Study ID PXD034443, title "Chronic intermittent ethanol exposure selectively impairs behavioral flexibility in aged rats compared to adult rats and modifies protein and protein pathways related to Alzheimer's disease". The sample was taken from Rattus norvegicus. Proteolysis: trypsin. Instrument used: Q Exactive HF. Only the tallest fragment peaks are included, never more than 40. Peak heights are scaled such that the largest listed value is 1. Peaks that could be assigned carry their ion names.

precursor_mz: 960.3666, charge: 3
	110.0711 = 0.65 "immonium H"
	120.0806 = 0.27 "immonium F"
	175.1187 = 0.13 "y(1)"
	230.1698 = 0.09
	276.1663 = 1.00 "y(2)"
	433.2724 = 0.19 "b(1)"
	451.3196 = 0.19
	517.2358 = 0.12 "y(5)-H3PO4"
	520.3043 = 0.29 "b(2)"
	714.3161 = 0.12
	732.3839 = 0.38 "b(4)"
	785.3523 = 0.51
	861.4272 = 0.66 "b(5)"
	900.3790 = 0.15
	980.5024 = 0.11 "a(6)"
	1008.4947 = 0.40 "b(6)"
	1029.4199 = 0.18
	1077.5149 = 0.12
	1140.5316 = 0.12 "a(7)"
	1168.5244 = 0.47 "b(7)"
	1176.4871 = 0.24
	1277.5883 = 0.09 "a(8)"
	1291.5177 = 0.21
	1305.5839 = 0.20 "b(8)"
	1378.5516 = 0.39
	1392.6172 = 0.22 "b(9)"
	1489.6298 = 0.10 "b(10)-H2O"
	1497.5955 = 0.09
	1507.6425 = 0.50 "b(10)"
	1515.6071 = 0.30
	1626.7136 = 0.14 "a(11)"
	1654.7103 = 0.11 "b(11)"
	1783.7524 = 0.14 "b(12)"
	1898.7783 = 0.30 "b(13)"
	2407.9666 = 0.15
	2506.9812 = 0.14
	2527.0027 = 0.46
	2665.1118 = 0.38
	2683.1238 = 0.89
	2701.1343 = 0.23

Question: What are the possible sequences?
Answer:
1. (+304.21)-QSPDEFC(+57.02)HSDFEDAS(+79.97)QGS(+79.97)DTR: 0.99

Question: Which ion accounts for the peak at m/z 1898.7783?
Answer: The peak at m/z 1898.7783 belongs to b(13), i.e. the first 13 residues (QSPDEFCHSDFED), charge 1+.

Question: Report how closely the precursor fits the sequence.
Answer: The calculated m/z is 960.3656, so the error is +1.0 ppm.